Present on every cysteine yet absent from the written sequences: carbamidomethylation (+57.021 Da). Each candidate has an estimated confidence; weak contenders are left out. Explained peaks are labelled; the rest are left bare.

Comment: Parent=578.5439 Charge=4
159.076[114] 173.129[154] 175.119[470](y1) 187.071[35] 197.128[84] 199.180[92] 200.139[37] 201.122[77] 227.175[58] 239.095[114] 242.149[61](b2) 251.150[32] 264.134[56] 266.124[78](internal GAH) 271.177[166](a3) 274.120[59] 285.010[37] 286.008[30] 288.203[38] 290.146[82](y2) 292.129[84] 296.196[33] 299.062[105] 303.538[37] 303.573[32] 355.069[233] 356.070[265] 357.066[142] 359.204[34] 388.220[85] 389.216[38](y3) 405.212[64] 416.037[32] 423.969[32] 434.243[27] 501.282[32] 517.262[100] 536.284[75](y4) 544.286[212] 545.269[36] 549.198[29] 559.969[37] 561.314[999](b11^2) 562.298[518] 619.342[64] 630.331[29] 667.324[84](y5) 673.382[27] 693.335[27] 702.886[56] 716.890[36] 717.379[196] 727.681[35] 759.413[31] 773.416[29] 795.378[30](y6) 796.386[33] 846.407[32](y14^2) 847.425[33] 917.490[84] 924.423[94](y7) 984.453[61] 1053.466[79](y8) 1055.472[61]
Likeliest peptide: LQGAHLTSILSHEEQMFVN(deam)R
How sure: 99%
Competing matches: nothing close
Mods: deamidation on N19; Error: +1.7 ppm; Share of listed intensity explained: 36%; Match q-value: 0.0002; From protein: Versican core protein (VCAN, P13611); Precursor neutral mass: 2310.146 Da

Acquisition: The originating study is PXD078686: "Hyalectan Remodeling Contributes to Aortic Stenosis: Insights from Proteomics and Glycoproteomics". Species: Homo sapiens. Conditions of this sample: material: aortic valve leaflet; extract: 4 M guanidine hydrochloride extract (core matrisome), deglycosylated. Digestion of the proteins employed trypsin. Instrument = Q Exactive HF; fragmentation = HCD.